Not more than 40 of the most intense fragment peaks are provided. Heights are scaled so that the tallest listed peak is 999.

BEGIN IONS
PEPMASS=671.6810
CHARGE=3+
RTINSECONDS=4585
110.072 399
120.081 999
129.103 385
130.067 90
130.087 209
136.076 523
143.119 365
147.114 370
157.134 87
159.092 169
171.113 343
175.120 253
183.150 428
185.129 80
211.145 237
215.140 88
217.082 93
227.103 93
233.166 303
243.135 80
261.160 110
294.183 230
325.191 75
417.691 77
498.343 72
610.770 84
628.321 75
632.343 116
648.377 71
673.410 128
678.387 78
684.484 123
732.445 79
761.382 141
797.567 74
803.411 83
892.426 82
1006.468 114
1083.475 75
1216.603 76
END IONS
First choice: AVIDDVLAPLNMEEITNR (probable, 90%)
Modified residues: none
Elemental formula: C86H145N23O30S
Error: -1.8 ppm
Bond coverage: 7 of 17
Residues the ladder does not order: A1-V2, I3-A8, P9-L10, E14-N17
Explained peaks: a2 143.12 | b2 171.11 | y1 175.12 | y5 632.34 | y6 761.38 | y7 892.43 | y8 1006.47 | y10 1216.60

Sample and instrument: Digestion was done with trypsin. The fragmentation method was HCD.